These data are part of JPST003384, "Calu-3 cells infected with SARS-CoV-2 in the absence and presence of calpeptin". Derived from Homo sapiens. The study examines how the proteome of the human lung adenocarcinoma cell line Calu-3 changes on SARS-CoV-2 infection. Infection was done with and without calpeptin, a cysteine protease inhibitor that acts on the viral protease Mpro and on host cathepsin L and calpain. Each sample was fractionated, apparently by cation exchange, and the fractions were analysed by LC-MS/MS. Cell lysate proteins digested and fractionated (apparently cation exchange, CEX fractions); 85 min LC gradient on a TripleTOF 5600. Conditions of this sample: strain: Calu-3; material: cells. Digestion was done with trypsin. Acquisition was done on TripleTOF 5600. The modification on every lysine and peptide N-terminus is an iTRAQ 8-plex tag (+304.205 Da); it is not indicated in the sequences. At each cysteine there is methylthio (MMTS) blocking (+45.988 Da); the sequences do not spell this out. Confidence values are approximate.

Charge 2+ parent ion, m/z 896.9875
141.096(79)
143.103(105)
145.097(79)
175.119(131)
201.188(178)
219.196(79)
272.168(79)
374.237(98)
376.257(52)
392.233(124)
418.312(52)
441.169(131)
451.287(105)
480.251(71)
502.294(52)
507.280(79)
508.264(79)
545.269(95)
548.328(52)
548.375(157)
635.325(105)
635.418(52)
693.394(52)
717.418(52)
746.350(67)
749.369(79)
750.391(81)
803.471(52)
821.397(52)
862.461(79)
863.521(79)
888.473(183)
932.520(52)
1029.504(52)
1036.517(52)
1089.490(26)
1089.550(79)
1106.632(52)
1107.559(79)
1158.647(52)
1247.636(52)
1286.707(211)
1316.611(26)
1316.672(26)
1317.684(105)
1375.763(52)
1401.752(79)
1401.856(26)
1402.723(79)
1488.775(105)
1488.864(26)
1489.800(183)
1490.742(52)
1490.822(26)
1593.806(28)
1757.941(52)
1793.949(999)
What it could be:
1. SDQNLQTALELTR (firm, 99%)
Modified residues: only the fixed ones
Matched intensity: 19%
Protein: Importin-7 (IPO7, O95373)
Residues: 490-502
Measured neutral mass: 1791.960 Da
Peak assignments: y1 = 175.12, b2 = 507.28, b3 = 635.33, b4 = 749.37, y7 = 803.47, b5 = 862.46, precursor-17(2+) = 888.47, y10 = 1158.65, y11 = 1286.71, y12 = 1401.75